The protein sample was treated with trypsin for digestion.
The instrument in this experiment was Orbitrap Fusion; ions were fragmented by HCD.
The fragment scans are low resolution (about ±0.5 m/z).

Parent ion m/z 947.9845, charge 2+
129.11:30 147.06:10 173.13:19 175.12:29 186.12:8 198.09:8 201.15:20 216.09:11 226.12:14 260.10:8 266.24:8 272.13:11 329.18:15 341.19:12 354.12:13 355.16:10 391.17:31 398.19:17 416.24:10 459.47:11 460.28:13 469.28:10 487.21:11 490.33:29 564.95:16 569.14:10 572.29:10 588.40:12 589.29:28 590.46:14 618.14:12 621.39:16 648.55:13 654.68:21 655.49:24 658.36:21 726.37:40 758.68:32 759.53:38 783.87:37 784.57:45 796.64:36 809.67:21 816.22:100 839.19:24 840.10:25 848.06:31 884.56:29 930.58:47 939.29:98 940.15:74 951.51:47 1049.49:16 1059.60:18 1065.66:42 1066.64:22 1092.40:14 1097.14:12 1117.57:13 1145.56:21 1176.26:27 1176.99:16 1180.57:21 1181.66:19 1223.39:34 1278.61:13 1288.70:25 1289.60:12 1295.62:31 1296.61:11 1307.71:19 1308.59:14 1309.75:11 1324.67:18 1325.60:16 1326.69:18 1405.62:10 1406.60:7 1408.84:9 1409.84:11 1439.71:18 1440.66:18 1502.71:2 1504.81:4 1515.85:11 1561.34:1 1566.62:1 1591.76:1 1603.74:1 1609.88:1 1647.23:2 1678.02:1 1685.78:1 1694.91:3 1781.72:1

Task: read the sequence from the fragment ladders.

Charge 2+ and m/z 947.9845 put the neutral mass of the precursor at 1893.954 Da.

The y-ion series, read from the C-terminus, with a start of 19.018 (water plus a proton):
y1 175.12: +156.10 = R
y3 391.17: +216.05 = maybe C + L/I, or D + T, or E + S; order not shown
y4 490.33: +99.16 = V
y5 589.29: +98.96 = V
y6 726.37: +137.08 = H
y8 951.51: +225.14 = maybe K/Q + P; order not shown
y9 1065.66: +114.15 = N
y10 1180.57: +114.91 = D
y11 1295.62: +115.05 = D
y12 1408.84: +113.22 = L/I
y(n) 1694.91: +286.07 = a stretch that the mass alone does not identify
What is left from the last y ion to MH+: 200.05 = maybe A + E, or C + P, or L/I + S, or T + V; order not shown

b ions in order from the N-terminus, measured from a proton (1.007):
b2 201.15: +200.14 = maybe A + E, or C + P, or L/I + S, or T + V; order not shown
b3 329.18: +128.03 = K/Q
b4 416.24: +87.06 = S
b5 487.21: +70.97 = A
b(n) 1405.62: +918.41 = a stretch that the mass alone does not identify
b(n) 1504.81: +99.19 = V
b(n) 1591.76: +86.95 = S
What is left from the last b ion to MH+ less water: 285.19 = maybe E + R, or V + W; order not shown

Between the cleavages of b 1591.76 and y 175.12, by the precursor mass: 129.09 = E

Together the steps give [200.14](K/Q)SALDDN[225.14]HVVSER, with each open stretch written as its mass. Read L as L or I.

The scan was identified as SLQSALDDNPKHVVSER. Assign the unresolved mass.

The gap of 200.14 is SL, calculated 200.116.
The gap of 225.14 is PK, calculated 225.148.
Peptide mass: 1893.954 Da (calculated).

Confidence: 0.99
Peak assignments: 939.29: parent-H2O²⁺; 951.51: y8; 1065.66: y9; 726.37: y6; 783.87: y14²⁺; 796.64: b15²⁺; 391.17: y3; 848.06: y15²⁺; 1295.62: y11; 490.33: y4; 175.12: y1; 589.29: y5; 1288.70: b12-H2O; 1066.64: y9 13C; 1180.57: y10; 201.15: b2; 1181.66: y10 13C; 173.13: a2; 398.19: b4-H2O; 329.18: b3; 590.46: y5 13C; 648.55: y11²⁺; 1278.61: y11-NH3 or a12; 1296.61: y11 13C; 487.21: b5; 469.28: b5-H2O; 416.24: b4; 1405.62: b13; 572.29: a6 or y5-NH3; 1408.84: y12; 1406.60: b13 13C; 1504.81: b14; 1694.91: y15; 1591.76: b15